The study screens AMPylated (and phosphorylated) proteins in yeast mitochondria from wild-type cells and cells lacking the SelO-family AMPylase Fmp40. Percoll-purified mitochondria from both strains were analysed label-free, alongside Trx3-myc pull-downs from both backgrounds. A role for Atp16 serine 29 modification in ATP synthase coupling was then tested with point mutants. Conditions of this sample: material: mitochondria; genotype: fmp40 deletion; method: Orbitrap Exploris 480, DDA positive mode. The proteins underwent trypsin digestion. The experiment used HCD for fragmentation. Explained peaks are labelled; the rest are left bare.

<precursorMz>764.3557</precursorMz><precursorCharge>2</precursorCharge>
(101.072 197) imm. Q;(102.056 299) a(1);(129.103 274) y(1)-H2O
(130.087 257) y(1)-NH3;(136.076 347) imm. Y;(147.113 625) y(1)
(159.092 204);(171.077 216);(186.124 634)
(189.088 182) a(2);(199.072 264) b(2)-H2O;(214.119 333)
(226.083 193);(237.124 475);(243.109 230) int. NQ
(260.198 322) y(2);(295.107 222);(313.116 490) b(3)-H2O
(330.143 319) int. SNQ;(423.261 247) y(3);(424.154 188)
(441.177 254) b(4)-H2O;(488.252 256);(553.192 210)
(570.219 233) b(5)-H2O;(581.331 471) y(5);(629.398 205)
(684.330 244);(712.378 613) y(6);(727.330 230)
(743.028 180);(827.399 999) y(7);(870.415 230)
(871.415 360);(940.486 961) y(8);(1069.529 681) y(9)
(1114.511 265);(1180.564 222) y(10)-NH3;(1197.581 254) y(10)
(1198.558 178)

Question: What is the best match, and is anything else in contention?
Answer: ESNQELDMGTYIK
Reliability: 99%

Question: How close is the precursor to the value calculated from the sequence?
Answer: That is an error of +3.0 ppm, since the calculated m/z is 764.3534.